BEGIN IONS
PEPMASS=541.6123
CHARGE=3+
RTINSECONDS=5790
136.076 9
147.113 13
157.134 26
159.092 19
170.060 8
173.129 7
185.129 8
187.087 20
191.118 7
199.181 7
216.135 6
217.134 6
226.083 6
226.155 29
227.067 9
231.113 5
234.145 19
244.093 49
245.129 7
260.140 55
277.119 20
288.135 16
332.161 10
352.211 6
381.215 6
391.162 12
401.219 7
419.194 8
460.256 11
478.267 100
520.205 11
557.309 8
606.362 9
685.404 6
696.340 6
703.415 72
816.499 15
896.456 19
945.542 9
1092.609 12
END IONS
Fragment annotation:
147.113,y1
234.145,y2
381.215,y3
478.267,y4
606.362,y5
703.415,y6
352.211,y6++
816.499,y7
945.542,y8
1092.609,y9
288.135,b2
216.135,y2-H2O
460.256,y4-H2O
685.404,y6-H2O
260.140,a2
217.134,int. PF-CO
226.155,int. PK
244.093,int. DQ
245.129,int. PF
277.119,int. FE
332.161,int. PFS
391.162,int. DQF
520.205,int. DQFE
557.309,int. PKPFS
159.092,imm(W)
Peptide: TWDQFEIPKPFSK, probability 98%
Modified residues: none | Formula: C78H111N17O21 | Theoretical neutral mass: 1621.8140 Da | Error: +0.6 ppm | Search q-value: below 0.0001 | Protein: DUF374 domain-containing protein (HMPREF0397_1748, D5REW3) | Protein's organism: Fusobacterium nucleatum | Observed mass: 1621.815 Da

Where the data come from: Species sampled: Fusobacterium nucleatum subsp. nucleatum ATCC 23726. Sample conditions: strain: ATCC 23726; material: cells; genome: NZ_CP028109.1. The protease used was trypsin. Which instrument and fragmentation? Orbitrap Fusion and HCD.